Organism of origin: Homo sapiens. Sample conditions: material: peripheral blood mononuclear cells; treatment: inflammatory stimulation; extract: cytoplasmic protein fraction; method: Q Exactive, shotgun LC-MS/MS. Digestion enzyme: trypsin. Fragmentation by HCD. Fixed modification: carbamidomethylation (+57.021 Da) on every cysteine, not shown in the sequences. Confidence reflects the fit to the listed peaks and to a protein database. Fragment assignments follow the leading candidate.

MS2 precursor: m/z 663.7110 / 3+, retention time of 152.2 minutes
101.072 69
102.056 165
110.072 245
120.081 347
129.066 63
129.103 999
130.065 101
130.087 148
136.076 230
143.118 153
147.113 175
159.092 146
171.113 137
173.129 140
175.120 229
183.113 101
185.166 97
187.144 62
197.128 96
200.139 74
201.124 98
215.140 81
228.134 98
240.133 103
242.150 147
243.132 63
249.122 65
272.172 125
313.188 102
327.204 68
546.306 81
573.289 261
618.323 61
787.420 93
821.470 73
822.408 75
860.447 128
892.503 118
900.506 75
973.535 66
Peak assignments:
147.113: y1
546.306: y4
821.470: y6
892.503: y7
129.103: y1-H2O
130.087: y1-NH3
240.133: b2-NH3
327.204: QVV internal
101.072: imm. Q
102.056: imm. E
120.081: imm. F
159.092: imm. W
Candidates:
* KQVVLEEGTIAFKNWVK [90%]
Theoretical neutral mass: 1988.1095 Da; Backbone bonds with an ion: 4 of 16; From protein: Platelet glycoprotein 4 (CD36, P16671); Residues: 40-56; Observed mass: 1988.111 Da; Order not fixed by the main ion series: K1-I10, F12-K13, N14-V16